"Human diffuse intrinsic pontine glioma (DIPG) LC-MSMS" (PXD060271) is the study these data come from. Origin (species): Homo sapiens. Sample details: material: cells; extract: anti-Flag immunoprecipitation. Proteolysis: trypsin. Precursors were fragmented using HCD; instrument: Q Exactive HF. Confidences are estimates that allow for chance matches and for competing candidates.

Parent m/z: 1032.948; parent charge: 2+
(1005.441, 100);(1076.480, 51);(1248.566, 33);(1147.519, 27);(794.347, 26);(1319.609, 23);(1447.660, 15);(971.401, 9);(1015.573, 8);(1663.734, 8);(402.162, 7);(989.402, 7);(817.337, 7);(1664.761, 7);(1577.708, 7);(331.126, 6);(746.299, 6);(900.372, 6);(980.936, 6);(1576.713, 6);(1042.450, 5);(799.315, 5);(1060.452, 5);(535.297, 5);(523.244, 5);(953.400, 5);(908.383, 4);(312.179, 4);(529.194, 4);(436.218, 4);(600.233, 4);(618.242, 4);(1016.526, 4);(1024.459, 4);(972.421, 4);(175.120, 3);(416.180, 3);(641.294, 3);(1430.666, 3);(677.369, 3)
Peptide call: DSGAASEQATAAPNPC[Propionamide]SSSSR
Confidence in the match: more likely than not, 75%
Alternatives: other [less likely, 25%]
Precursor neutral mass: 2063.881 Da
Matched peaks:
(1005.441, 100) [y9];(1076.480, 51) [y10];(1248.566, 33) [y12];(1147.519, 27) [y11];(794.347, 26) [y7];(1319.609, 23) [y13];(1447.660, 15) [y14];(971.401, 9) [b11-H2O];(1015.573, 8) [unknown];(1663.734, 8) [y16];(402.162, 7) [b5];(989.402, 7) [b11];(817.337, 7) [b9];(1664.761, 7) [unknown];(1577.708, 7) [y15 iso1];(331.126, 6) [b4];(746.299, 6) [b8];(900.372, 6) [b10-H2O];(980.936, 6) [unknown];(1576.713, 6) [y15];(1042.450, 5) [b12-H2O];(799.315, 5) [b9-H2O];(1060.452, 5) [b12];(535.297, 5) [unknown];(523.244, 5) [y5];(953.400, 5) [unknown];(908.383, 4) [y8];(312.179, 4) [unknown];(529.194, 4) [unknown];(436.218, 4) [y4];(600.233, 4) [b7-H2O];(618.242, 4) [b7];(1016.526, 4) [unknown];(1024.459, 4) [unknown];(972.421, 4) [unknown];(175.120, 3) [y1];(416.180, 3) [ASEQ internal];(641.294, 3) [unknown];(1430.666, 3) [unknown];(677.369, 3) [unknown]